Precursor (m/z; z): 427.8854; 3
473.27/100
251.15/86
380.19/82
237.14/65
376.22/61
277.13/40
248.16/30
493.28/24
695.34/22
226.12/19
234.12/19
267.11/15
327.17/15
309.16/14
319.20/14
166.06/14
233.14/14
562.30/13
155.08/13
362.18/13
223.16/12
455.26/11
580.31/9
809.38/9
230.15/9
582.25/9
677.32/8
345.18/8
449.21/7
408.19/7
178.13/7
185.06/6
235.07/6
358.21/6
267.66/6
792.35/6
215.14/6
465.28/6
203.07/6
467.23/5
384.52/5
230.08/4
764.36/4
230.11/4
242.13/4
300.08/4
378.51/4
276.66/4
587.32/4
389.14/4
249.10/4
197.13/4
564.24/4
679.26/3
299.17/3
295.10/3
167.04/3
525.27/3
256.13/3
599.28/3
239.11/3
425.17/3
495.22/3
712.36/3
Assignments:
| m/z | ion |
|---|---|
| 155.08 | internal-PG |
| 185.06 | internal-SD-H2O |
| 203.07 | internal-SD |
| 223.16 | a2 |
| 226.12 | internal-PGA |
| 230.08 | internal-DN |
| 230.11 | internal-GAT |
| 230.15 | y2-H2O |
| 237.14 | y5²⁺ |
| 239.11 | internal-HE-CO |
| 248.16 | y2 |
| 249.10 | internal-HE-H2O |
| 251.15 | b2 |
| 267.11 | internal-HE |
| 319.20 | y3 |
| 327.17 | internal-PGAT |
| 358.21 | y4-H2O |
| 362.18 | b3-H2O |
| 376.22 | y4 |
| 380.19 | b3 |
| 455.26 | y5-H2O |
| 465.28 | a4 |
| 467.23 | internal-HELS |
| 473.27 | y5 |
| 493.28 | b4 |
| 562.30 | b5-H2O |
| 580.31 | b5 |
| 587.32 | y6 |
| 677.32 | b6-H2O |
| 695.34 | b6 |
| 792.35 | b7-NH3 |
| 809.38 | b7 |
Top candidate: LHELSDNPGATK
Confidence: very strong
PTMs: none
Chemical formula: C54H88N16O20
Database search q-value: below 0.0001
Precursor neutral mass: 1280.634 Da

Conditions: Species listed for the study: Alteromonas macleodii and Ruegeria pomeroyi DSS-3. Sample details: strain: DSS-3; material: cells; medium: acetate. The peptides result from digestion with trypsin. Acquisition instrument: Orbitrap Fusion.